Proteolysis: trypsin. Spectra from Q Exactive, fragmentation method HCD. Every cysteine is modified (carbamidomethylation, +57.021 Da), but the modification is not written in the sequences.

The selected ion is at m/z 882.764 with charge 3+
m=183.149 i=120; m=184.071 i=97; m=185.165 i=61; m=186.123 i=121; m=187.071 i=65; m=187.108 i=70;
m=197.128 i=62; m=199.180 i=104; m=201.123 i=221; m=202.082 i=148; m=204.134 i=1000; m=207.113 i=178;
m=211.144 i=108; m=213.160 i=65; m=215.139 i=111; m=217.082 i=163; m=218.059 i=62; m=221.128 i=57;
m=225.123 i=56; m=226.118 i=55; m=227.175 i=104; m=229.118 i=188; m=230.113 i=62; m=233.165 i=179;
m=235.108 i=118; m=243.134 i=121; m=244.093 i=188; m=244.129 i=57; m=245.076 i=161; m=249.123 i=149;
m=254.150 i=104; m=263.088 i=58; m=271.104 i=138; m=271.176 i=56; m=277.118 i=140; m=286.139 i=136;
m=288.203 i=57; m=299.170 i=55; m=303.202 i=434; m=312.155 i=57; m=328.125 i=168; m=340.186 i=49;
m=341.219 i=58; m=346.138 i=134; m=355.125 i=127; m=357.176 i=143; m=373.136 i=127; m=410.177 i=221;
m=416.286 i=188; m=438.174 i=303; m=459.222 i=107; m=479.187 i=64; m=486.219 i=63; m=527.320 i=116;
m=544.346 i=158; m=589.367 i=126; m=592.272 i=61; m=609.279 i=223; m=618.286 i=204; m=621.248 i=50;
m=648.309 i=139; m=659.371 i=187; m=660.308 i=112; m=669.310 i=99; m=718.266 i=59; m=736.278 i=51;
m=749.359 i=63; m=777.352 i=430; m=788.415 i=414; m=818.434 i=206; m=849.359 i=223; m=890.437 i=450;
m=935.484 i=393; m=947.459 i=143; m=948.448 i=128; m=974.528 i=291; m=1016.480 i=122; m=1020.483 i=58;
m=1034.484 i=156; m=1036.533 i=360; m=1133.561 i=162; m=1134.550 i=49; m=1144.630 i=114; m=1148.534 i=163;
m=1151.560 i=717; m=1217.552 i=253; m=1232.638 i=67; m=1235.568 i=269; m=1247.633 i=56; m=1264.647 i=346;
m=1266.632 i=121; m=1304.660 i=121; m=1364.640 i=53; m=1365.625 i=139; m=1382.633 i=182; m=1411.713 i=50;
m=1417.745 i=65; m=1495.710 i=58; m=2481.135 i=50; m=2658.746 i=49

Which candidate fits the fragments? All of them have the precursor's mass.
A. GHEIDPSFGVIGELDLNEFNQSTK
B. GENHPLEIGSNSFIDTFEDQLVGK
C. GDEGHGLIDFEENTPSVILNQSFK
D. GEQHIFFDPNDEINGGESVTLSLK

Answer: B, GENHPLEIGSNSFIDTFEDQLVGK.

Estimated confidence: firm
Annotated peaks:
internal PL-CO	183.15
internal SN-H2O	184.07
internal LV-CO	185.17
y_2-H2O	186.12
b_2	187.07
y_2-NH3	187.11
internal ID-CO	201.12
internal SN	202.08
y_2	204.13
internal SF-CO	207.11
internal PL	211.14
internal LV	213.16
internal LE-CO	215.14
internal DT	217.08
internal TF-CO	221.13
internal LE-H2O	225.12
internal ID	229.12
internal SF	235.11
internal LE	243.13
internal EN	244.09
internal ED	245.08
internal TF	249.12
internal FE	277.12
y_3	303.20
internal PLE	340.19
internal QLV	341.22
internal GSNS	346.14
internal EDQ-H2O	355.13
internal DQL	357.18
internal EDQ	373.14
a_4	410.18
y_4	416.29
b_4	438.17
internal EDQL	486.22
y_5-NH3	527.32
y_5	544.35
b_12-H2O^2+	609.28
b_12^2+	618.29
b_6	648.31
y_6	659.37
a_7	749.36
b_7	777.35
y_7	788.42
b_8	890.44
y_8	935.48
b_9	947.46
b_10-H2O	1016.48
b_10	1034.48
y_9	1036.53
b_11	1148.53
y_10	1151.56
b_12-H2O	1217.55
b_12	1235.57
y_11	1264.65
b_13	1382.63
y_12	1411.71
b_14	1495.71